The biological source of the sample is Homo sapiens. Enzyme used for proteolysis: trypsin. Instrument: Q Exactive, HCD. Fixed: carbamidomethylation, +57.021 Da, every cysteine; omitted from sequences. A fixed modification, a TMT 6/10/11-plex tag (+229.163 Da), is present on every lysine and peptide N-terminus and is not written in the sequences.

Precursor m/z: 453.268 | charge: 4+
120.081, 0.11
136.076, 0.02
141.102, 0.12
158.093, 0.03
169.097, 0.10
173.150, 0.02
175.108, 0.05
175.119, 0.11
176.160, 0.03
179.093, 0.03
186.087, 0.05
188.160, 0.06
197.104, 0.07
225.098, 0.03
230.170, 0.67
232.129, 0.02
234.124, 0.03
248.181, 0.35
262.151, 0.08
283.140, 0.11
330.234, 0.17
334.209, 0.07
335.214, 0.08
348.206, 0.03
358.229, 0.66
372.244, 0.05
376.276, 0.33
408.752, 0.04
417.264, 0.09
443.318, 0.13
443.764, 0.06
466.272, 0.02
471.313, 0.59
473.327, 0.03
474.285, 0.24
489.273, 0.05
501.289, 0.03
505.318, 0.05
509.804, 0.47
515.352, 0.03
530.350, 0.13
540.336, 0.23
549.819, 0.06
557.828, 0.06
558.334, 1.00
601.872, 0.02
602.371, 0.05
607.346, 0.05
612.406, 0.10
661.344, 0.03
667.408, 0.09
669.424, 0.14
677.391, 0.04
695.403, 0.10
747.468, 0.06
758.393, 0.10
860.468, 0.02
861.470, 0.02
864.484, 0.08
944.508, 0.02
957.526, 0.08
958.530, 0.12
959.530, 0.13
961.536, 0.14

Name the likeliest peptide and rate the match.
QLSHPANFGPRK
ID confidence: 99%
Lower-ranked matches: none in contention

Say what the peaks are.
- immonium F, 120.08
- int PA-CO, 141.10
- int AN-CO, 158.09
- int PA, 169.10
- int AN, 186.09
- int SH-CO, 197.10
- int SH, 225.10
- tag ion, 230.17
- int PAN, 283.14
- a1, 330.23
- y4-NH3++, 335.21
- b4++, 348.21
- b1, 358.23
- y1, 376.28
- y5-NH3++, 408.75
- y5++, 417.26
- a2, 443.32
- b2, 471.31
- y6++, 474.29
- b7++, 489.27
- y7-NH3++, 501.29
- y7++, 509.80
- y2-NH3, 515.35
- a3, 530.35
- b3-H2O, 540.34
- y8-NH3++, 549.82
- y3-NH3, 612.41
- a4, 667.41
- y4-NH3, 669.42
- b4-H2O, 677.39
- b4, 695.40
- b7-H2O, 959.53